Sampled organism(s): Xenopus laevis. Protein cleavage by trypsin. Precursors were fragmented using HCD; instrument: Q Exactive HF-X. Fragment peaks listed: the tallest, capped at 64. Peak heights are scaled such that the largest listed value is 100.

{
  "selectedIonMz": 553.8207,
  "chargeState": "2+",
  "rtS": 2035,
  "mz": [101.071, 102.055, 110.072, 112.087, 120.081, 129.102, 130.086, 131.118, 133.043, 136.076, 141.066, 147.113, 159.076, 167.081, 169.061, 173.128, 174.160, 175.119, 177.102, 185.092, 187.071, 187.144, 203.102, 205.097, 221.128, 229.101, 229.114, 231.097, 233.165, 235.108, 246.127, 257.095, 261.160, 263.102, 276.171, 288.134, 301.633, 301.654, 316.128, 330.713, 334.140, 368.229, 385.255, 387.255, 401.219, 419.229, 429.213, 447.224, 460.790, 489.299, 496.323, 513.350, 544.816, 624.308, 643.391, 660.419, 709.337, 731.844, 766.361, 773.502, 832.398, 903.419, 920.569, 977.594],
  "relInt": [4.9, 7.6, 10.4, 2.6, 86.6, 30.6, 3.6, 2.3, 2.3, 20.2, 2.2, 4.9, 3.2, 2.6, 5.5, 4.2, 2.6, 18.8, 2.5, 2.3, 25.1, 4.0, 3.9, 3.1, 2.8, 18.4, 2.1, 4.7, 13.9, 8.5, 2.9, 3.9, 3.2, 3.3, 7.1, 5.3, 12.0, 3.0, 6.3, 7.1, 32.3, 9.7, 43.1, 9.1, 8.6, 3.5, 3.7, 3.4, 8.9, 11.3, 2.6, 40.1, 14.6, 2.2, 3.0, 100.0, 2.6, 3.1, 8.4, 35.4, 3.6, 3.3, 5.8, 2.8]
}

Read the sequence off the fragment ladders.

Given a precursor m/z of 553.8207 and a charge of 2+, the neutral mass equals 1105.627 Da.

We read the y series from the C-terminus, starting from water plus a proton (19.018):
y1 175.119: +156.101 = R
y3 385.255: +210.136 = a gap consistent with L/I + P
y4 513.350: +128.095 = K
y5 660.419: +147.069 = F
y6 773.502: +113.083 = L/I
y7 920.569: +147.067 = F
y8 977.594: +57.025 = G
Last y -> MH+ (whole peptide): 129.04 = E

Starting from a proton (1.007), the b series reads from the N-terminus:
b 187.071: +186.064 = a gap consistent with W, or A + D, or E + G
b 334.140: +147.069 = F
b 447.224: +113.084 = L/I

Reading, N- to C-terminus: EGFLFK[210.136]R (unresolved stretches are given as masses). Mass does not tell L from I, so L stands for either.

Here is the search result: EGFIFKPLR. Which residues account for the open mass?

- PL: calculated 210.137, observed 210.136
The whole peptide comes to 1105.628 Da, against 1105.627 measured.

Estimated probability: 99%
Assigned peaks: 102.055 [a1] | 112.087 [imm. R-NH3] | 120.081 [imm. F] | 159.076 [a2] | 169.061 [b2-H2O] | 175.119 [y1] | 177.102 [int(GF-CO)] | 187.071 [b2] | 205.097 [int(GF)] | 233.165 [int(FI-CO)] | 261.160 [int(FI)] | 276.171 [int(FK)] | 316.128 [b3-H2O] | 330.713 [y5++] | 334.140 [b3] | 368.229 [y3-NH3] | 385.255 [y3] | 387.255 [y6++] | 401.219 [b7-H2O++] | 419.229 [a4] | 429.213 [b4-H2O] | 447.224 [b4] | 460.790 [y7++] | 489.299 [y8++] | 496.323 [y4-NH3] | 513.350 [y4] | 544.816 [parent-H2O++] | 643.391 [y5-NH3] | 660.419 [y5] | 773.502 [y6] | 920.569 [y7] | 977.594 [y8]